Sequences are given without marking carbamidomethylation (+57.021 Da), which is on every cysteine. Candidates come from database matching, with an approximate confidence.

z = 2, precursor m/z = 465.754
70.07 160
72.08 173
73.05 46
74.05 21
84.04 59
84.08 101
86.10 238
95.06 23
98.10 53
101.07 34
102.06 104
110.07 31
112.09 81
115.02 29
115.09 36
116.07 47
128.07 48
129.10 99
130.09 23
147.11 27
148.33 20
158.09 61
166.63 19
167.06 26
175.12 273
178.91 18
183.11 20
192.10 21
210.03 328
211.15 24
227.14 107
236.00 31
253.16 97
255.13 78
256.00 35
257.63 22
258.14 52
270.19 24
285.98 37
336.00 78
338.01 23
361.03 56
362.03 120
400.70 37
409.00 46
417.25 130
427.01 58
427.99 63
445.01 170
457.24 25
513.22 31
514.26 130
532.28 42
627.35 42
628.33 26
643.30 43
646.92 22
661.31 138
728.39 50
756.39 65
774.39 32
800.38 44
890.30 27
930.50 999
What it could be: {"LREDLER": "fair"}
Peaks accounted for: y1 +R 175.12, y3 +LE 417.25, y4 +D 532.28, y5 +E 661.31, b2 +LR 270.19, b4 +ED 514.26, b5 +L 627.35, b6 +E 756.39, y1-17 158.09, y5-18 643.30, y6-17^2 400.70, b2-17 253.16, a6 728.39, prec-17^2 457.24, prec 930.50, imm E-18 84.04, imm L/I 86.10, imm E 102.06, imm R-17 112.09

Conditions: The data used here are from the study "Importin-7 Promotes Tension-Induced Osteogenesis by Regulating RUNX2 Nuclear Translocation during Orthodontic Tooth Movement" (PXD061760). The sample was obtained from Rattus norvegicus. Sample details: material: bone marrow mesenchymal stem cells (lysate); pull-down: anti-IPO7 antibody; extract: immunoprecipitate. The proteins were cleaved with trypsin. MS/MS acquired on Q Exactive. Charge deconvolution was applied to those fragments whose charge was readable.